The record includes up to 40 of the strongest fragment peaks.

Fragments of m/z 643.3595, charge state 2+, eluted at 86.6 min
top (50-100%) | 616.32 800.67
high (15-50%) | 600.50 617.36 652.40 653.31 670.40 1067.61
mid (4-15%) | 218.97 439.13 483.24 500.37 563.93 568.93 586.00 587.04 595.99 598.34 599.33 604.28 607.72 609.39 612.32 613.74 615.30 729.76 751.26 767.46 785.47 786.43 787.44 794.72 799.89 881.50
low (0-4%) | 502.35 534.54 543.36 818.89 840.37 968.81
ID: GLTGK(carb)GIPNSVSI
Conf.: 90%
PTMs: carbamylation on K5
Chemical formula: C55H96N16O19
Matched intensity: 54%
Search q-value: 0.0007
Observed mass: 1284.704 Da
Residues whose order the peaks leave open: G1-K5, G6-I7, S10-V11, S12-I13
Assigned peaks:
y6 616.32
y8 786.43
b5 500.37
b7 670.40
b8 767.46
b9 881.50
b11 1067.61
y5-NH3 502.35
y6-H2O 598.34
y6-NH3 599.33
b5-NH3 483.24
b7-H2O 652.40
b12-H2O++ 568.93
y6 isotope 617.36
y8 isotope 787.44

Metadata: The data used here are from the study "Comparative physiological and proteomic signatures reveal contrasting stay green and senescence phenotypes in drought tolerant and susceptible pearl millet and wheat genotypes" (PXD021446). Species listed for the study: Triticum aestivum and [Pennisetum] glaucum subsp. monodii. Experimental condition: extract: total protein, SDS-PAGE pre-fractionated, in-gel tryptic digest. The protein sample was treated with trypsin for digestion. Spectra from LTQ Orbitrap Elite, fragmentation method CID. Expect fragment mass errors of up to 0.5 m/z.